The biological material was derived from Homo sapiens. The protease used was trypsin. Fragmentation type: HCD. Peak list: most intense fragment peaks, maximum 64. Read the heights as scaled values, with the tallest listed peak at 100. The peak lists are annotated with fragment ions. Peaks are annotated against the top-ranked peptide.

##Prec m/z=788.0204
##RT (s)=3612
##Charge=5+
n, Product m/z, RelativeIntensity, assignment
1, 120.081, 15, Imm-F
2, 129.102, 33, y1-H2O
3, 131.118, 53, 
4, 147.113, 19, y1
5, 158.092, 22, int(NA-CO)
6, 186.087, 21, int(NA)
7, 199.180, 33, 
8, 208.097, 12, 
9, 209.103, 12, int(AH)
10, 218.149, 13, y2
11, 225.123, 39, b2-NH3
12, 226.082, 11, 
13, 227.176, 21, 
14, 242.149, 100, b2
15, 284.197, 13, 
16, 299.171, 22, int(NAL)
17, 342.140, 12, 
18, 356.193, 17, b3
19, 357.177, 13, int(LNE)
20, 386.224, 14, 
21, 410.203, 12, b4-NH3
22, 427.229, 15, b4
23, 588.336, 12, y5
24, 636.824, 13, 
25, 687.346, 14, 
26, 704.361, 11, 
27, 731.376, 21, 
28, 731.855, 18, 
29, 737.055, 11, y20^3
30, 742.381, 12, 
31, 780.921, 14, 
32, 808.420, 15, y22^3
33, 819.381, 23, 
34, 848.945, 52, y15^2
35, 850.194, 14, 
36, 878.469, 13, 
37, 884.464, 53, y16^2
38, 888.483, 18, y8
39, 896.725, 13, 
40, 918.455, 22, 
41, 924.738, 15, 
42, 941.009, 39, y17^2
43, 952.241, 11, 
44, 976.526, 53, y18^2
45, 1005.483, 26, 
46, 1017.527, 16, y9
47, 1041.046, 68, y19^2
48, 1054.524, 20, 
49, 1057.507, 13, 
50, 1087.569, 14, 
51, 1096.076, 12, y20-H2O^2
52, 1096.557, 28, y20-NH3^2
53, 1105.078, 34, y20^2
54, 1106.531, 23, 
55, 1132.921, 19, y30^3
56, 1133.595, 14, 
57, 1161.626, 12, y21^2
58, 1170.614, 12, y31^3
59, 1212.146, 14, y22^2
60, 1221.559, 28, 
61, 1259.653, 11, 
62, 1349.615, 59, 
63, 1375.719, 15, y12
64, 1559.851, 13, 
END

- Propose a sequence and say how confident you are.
  LQNALNEQRVEFATLQEALAHALTEKEGKDQELAK
Estimated confidence: 0.99
Competing matches: none

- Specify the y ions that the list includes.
  y1, y2, y5, y8, y9, y12, y15, y16, y17, y18, y19, y20, y21, y22, y30 and y31.

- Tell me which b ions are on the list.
  b2, b3 and b4.

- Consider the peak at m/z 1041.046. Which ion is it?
  m/z 1041.046 is assigned as y19^2, that is, the last 19 residues (EALAHALTEKEGKDQELAK), charge 2+.